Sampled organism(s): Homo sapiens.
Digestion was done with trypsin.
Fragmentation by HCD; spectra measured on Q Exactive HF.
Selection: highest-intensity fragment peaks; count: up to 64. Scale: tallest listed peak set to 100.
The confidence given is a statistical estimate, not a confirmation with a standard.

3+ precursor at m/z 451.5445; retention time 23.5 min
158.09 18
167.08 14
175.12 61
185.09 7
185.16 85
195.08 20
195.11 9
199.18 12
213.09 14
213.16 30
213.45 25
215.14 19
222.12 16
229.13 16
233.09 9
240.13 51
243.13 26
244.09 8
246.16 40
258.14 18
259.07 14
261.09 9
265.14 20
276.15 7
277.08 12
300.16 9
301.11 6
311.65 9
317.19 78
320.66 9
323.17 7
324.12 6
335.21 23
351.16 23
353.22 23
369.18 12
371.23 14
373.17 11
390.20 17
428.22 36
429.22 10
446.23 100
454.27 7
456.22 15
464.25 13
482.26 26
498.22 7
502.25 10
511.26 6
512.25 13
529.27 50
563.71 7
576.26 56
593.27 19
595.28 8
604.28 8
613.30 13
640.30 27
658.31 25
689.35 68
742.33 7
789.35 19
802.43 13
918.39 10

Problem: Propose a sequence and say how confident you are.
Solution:
1) EKLEMEM[Oxidation]EAAR | confident, 99%

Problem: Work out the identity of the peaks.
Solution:
ion	m/z
y1	175.12
y2	246.16
y3	317.19
y4	446.23
y5	593.27
b2	258.14
b3	371.23
y1-17	158.09
y2-17	229.13
y3-17	300.16
y4-18	428.22
y5-64	529.27
y6-64	658.31
y7-64	789.35
y8-64	918.39
b2-18	240.13
b3-18	353.22
b4-18	482.26
b5-18	613.30

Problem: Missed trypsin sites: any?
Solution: 1, on the C-terminal side of K2.

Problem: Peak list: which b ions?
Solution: b2 and b3.